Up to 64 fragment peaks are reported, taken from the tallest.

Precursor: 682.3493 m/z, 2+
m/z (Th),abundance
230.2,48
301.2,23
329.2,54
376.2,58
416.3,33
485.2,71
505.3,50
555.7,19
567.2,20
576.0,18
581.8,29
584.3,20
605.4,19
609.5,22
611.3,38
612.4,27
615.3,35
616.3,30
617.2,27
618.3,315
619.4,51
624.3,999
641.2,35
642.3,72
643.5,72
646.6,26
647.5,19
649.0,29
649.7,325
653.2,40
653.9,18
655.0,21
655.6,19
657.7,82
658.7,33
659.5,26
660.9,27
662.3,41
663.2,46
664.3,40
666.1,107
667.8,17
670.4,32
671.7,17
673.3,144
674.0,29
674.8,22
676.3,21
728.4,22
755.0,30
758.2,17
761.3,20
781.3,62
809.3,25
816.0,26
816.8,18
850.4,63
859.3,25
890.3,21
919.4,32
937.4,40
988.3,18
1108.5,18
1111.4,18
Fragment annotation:
  376.2 y1 +K[TMT6plex]
  505.3 y2 +E
  781.3 y4 +FE
  329.2 b1 +[TMT6plex]-V
  416.3 b2 +S
  859.3 b5 +S[Phospho]FE
  850.4 y5-H3PO4
  937.4 y6-H3PO4
  485.2 b3-H3PO4
  761.3 b5-H3PO4
  890.3 b6-H3PO4
  301.2 a1
  673.3 p-H2O++
Likeliest peptide: [TMT6plex]-VSS[Phospho]FEEK[TMT6plex] (confidence 0.98)
PTMs: a TMT 6/10/11-plex tag on the N-terminus, phosphorylation on S3 and a TMT 6/10/11-plex tag on K7; Formula: C52[13C]8H97N10[15N]2O21P; Explained intensity: 17%; Cleavages seen: 5 of 6; Protein: Malate dehydrogenase, mitochondrial (MDH2, P40926); Position in protein: 308-314; Measured neutral mass: 1362.684 Da

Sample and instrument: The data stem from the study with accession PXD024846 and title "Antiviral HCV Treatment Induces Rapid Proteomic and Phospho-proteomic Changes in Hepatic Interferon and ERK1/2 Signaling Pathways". Biological source: Homo sapiens. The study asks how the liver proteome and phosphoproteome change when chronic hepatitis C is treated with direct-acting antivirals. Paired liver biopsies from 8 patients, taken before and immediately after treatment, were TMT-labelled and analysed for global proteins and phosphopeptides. Sample conditions: material: liver biopsy; clinical group: chronic hepatitis C virus infection; treatment: before and after direct-acting antiviral therapy mixed in TMT plex. Note that the instrument was Orbitrap Fusion. Fragment m/z values are accurate only to about 0.5.